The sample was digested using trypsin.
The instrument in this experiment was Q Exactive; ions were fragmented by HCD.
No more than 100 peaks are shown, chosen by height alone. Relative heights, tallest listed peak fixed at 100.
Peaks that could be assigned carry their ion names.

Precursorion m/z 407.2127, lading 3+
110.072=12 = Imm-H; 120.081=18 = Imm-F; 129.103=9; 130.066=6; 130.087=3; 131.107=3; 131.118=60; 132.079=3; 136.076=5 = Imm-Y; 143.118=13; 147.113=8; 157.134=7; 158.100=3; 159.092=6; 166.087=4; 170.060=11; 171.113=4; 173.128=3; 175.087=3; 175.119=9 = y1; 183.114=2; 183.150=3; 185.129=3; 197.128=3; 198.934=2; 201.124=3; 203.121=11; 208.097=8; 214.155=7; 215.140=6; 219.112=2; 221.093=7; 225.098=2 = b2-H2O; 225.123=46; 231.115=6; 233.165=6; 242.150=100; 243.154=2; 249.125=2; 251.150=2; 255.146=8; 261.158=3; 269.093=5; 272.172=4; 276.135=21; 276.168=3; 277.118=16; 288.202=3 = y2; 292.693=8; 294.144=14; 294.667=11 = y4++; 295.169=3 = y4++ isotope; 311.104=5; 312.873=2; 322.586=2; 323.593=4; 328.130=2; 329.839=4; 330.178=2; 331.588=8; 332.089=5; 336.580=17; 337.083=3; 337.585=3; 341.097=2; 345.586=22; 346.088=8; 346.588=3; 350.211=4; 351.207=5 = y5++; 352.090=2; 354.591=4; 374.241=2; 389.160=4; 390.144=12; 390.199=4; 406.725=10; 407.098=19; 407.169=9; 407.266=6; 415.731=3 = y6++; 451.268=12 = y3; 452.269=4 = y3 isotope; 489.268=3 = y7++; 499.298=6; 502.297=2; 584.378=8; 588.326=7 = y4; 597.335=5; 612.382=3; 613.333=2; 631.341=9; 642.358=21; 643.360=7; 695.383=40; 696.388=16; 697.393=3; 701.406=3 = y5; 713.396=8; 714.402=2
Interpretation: NQFELHYLR
Match confidence: strong, 90%
Precursor error: +1.4 ppm; Share of listed intensity explained: 12%; Cleavages seen: 7 of 8; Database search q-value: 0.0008; Measured neutral mass: 1218.616 Da; Order not shown by the fragments: N1-Q2